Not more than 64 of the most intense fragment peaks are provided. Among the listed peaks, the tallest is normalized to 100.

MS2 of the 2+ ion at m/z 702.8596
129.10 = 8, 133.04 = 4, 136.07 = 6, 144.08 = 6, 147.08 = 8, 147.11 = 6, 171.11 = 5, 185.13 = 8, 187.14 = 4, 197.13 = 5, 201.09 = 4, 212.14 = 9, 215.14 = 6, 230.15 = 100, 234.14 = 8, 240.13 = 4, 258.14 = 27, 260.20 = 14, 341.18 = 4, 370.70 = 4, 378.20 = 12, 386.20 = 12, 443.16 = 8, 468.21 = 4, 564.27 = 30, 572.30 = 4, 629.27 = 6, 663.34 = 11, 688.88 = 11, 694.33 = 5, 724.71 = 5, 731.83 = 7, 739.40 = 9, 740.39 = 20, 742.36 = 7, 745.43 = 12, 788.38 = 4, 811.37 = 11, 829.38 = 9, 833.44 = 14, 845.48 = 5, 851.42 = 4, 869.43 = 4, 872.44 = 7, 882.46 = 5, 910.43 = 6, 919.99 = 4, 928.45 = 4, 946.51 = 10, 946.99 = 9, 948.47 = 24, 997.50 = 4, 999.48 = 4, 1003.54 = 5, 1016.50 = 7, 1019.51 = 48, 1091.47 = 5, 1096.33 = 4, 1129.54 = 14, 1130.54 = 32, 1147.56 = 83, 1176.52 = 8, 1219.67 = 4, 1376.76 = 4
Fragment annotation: 147.11 [y1 +K], 234.14 [y2 +S], 378.20 [y4 +GS], 564.27 [y5 +W], 663.34 [y6 +V], 833.44 [y8 +GL], 948.47 [y9 +D], 1019.51 [y10 +A], 1147.56 [y11 +Q], 258.14 [b2 +[Carbamidomethyl]-SI], 386.20 [b3 +Q], 129.10 [y1-H2O], 1130.54 [y11-NH3], 240.13 [b2-H2O], 230.15 [a2], 694.33 [precursor-NH3++], 171.11 [internal GL]
Putative peptide: [Carbamidomethyl]-SIQADGLVWGSSK
Reliability: 0.60
Also possible: none close
Observed mass: 1403.705 Da

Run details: Sample species: Homo sapiens. For digestion, trypsin was used. Fragment spectra were generated by HCD and measured on Orbitrap Fusion Lumos.